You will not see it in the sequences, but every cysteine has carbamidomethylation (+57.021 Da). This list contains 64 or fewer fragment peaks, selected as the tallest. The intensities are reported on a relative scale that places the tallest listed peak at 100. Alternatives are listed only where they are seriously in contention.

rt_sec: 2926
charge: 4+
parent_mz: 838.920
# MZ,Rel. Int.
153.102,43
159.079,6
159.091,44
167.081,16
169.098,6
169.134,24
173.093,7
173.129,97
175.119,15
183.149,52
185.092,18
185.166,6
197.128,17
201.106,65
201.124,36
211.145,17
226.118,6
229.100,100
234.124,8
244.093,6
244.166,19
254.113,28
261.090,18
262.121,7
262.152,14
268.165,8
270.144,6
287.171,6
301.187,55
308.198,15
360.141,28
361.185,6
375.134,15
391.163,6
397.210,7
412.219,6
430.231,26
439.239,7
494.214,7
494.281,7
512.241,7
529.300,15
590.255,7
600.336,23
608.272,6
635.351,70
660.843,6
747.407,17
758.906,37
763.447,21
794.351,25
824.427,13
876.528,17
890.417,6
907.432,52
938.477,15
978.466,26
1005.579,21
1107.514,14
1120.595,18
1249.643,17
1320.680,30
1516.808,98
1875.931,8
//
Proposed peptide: NDKSYWLSTTAPLPMMPVAEDEIKPYISR (0.99)
Explained intensity: 43%; Bonds covered: 15 of 28; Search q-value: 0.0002; Stretches of unproven order: N1-Y5, S8-L13, P14-M15, P17-V18, P25-I27
Peak annotations: 159.091 W immonium; 175.119 y1; 262.152 y2; 268.165 int. PVA; 270.144 int. TAP; 308.198 int. PLP; 360.141 int. PMM; 397.210 int. PVAE; 439.239 int. PLPM; 494.281 y8-H2O²⁺; 590.255 b5-H2O; 608.272 b5; 635.351 y5; 660.843 y11²⁺; 758.906 y13²⁺; 763.447 y6; 794.351 b6; 824.427 y14²⁺; 876.528 y7; 890.417 b7-NH3; 907.432 b7; 938.477 y16²⁺; 1005.579 y8; 1120.595 y9; 1249.643 y10; 1320.680 y11; 1516.808 y13; 1875.931 y16

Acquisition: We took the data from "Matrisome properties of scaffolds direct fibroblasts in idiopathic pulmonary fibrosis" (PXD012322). The analysed material came from Homo sapiens. Sample conditions: clinical group: healthy. Cleavage enzyme: trypsin. Spectra were recorded on Q Exactive using HCD fragmentation.